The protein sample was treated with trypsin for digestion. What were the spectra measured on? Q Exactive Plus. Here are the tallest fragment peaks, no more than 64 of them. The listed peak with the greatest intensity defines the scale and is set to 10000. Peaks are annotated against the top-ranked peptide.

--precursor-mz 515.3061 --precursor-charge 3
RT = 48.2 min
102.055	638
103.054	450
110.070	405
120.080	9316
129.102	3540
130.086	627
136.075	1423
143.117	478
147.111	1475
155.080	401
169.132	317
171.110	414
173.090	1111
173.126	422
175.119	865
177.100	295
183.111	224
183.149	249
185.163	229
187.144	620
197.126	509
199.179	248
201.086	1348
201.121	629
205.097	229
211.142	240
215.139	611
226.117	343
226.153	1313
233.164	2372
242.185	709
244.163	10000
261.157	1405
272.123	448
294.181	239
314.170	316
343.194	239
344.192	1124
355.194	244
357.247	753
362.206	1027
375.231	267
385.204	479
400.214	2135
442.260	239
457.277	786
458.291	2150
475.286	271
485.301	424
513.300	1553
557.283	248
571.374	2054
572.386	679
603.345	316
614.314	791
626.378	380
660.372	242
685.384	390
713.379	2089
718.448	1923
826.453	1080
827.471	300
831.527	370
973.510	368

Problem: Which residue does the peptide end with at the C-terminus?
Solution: Lysine (K).

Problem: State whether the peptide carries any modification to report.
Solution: Yes, as follows: deamidation on N5.

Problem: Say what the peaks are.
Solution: 102.06 immonium E, 120.08 immonium F, 129.10 y1-H2O, 130.09 y1-NH3, 147.11 y1, 173.09 a2, 183.15 internal-IP-CO, 187.14 internal-IT-CO, 197.13 internal-IT-H2O, 201.09 b2, 211.14 internal-IP, 215.14 internal-IT, 226.15 y2-H2O, 233.16 internal-LF-CO, 242.19 internal-LK, 244.16 y2, 261.16 internal-LF, 272.12 internal-N(deam)GV, 314.17 b3, 344.19 internal-FIT-H2O, 357.25 y3, 362.21 internal-FIT, 385.20 internal-N(deam)GVL, 400.21 internal-KN(deam)GV, 442.26 b4, 458.29 y4, 475.29 internal-LFIT, 485.30 y9-H2O²⁺, 557.28 b5, 571.37 y5, 614.31 b6, 685.38 a7, 713.38 b7, 718.45 y6, 826.45 b8, 831.53 y7, 973.51 b9

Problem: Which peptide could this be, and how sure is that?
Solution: AELKN(deam)GVLFITIPK [0.98]